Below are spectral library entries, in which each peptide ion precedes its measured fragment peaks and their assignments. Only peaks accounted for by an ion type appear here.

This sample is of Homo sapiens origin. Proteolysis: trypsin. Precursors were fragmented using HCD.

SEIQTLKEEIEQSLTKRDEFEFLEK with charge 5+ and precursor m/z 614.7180
101.071 → 11 (imm(Q))
102.055 → 20 (imm(E))
120.081 → 17 (imm(F))
129.102 → 38 (y1-18)
130.086 → 16 (y1-17)
147.112 → 24 (y1)
189.087 → 100 (a2)
217.081 → 68 (b2)
654.342 → 17 (b6-18)
670.839 → 8 (y10^2)
671.344 → 16 (y16^3)
721.369 → 17 (y11^2)
777.914 → 11 (y12^2)
778.408 → 12 (y12^2 M+1)
800.066 → 12 (y19^3)
800.407 → 23 (y19^3 M+1)
821.425 → 33 (y13^2)
871.451 → 25 (y21^3)
871.784 → 45 (y21^3 M+1)
885.456 → 17 (y14^2)
914.130 → 8 (y22^3)
941.459 → 9 (y7)
949.980 → 15 (y15^2)
Match confidence: almost certain

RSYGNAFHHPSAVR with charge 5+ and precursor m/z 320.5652
110.072 → 36 (imm(H))
112.087 → 13 (imm(R-17))
120.081 → 14 (imm(F))
136.076 → 100 (imm(Y))
158.093 → 4 (y1-17)
172.072 → 17 (GN internal)
175.119 → 11 (y1)
185.092 → 5 (PS internal)
216.146 → 15 (a2)
226.130 → 12 (b2-18)
243.109 → 5 (GNA internal)
244.141 → 36 (b2)
265.158 → 24 (y5^2)
275.125 → 10 (HH internal)
285.135 → 8 (FH internal)
333.687 → 9 (y6^2)
341.183 → 4 (y9^3)
345.225 → 6 (y3)
356.172 → 6 (AFH internal)
398.204 → 12 (y11^3)
402.217 → 18 (y7^2)
407.204 → 5 (b3)
422.193 → 4 (FHH internal)
432.257 → 18 (y4)
475.752 → 8 (y8^2)
511.270 → 12 (y9^2)
529.310 → 45 (y5)
619.274 → 3 (b11-17^2)
666.369 → 17 (y6)
Match confidence: almost certain

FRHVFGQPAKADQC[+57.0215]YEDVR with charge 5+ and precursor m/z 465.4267
101.071 → 8 (imm(Q))
102.055 → 8 (imm(E))
110.071 → 5 (imm(H))
120.081 → 25 (imm(F))
133.043 → 24 (imm(C(cam)))
136.075 → 100 (imm(Y))
158.092 → 5 (y1-17)
159.076 → 8 (AD-28 internal)
175.119 → 18 (y1)
187.071 → 6 (AD internal)
195.112 → 5 (y3^2)
257.159 → 5 (y2-17)
274.187 → 84 (y2)
304.178 → 5 (b2)
344.190 → 7 (b5^2)
372.700 → 5 (b6^2)
389.213 → 29 (y3)
428.216 → 5 (b7-17^2)
436.729 → 46 (b7^2)
441.234 → 13 (b3)
452.236 → 7 (b12^3)
483.251 → 9 (PAKAD internal)
494.924 → 5 (b13^3)
500.241 → 14 (y4-18)
518.256 → 48 (y4)
520.775 → 9 (b9^2)
540.303 → 17 (b4)
611.317 → 11 (PAKADQ internal)
677.857 → 5 (b12^2)
681.318 → 22 (y5)
687.370 → 9 (b5)
741.878 → 5 (b13^2)
744.391 → 13 (b6)
872.449 → 20 (b7)
Match confidence: almost certain

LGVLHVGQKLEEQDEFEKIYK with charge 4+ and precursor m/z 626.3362
102.055 → 15 (imm(E))
110.071 → 25 (imm(H))
120.081 → 33 (imm(F))
129.102 → 60 (y1-18)
130.086 → 17 (y1-17)
136.075 → 16 (imm(Y))
143.118 → 11 (a2)
147.113 → 23 (y1)
171.112 → 27 (b2)
209.139 → 10 (HV-28 internal)
237.134 → 10 (HV internal)
251.149 → 18 (LH internal)
270.180 → 28 (b3)
310.175 → 33 (y2)
350.216 → 11 (VLH internal)
407.239 → 10 (GVLH internal)
414.236 → 10 (y6^2)
423.260 → 10 (y3)
469.752 → 10 (y7-18^2)
520.323 → 11 (b5)
551.355 → 11 (y4)
598.063 → 17 (y20^4)
598.315 → 23 (y20^4 M+1)
619.388 → 14 (b6)
622.077 → 10 (parent-17^4)
622.329 → 14 (parent-17^4 M+1)
622.579 → 12 (parent-17^4 M+2)
680.396 → 19 (y5)
707.359 → 39 (y17^3)
729.339 → 11 (y11^2)
729.840 → 12 (y11^2 M+1)
745.052 → 26 (y18^3)
773.911 → 13 (b14^2)
774.416 → 17 (b14^2 M+1)
778.080 → 14 (y19^3)
785.880 → 14 (y12^2)
797.083 → 61 (y20^3)
797.416 → 100 (y20^3 M+1)
804.468 → 11 (b8)
827.463 → 24 (y6)
838.431 → 8 (b15^2)
942.468 → 24 (y15^2)
956.510 → 11 (y7)
992.000 → 19 (y16^2)
1071.535 → 15 (y8)
Match confidence: almost certain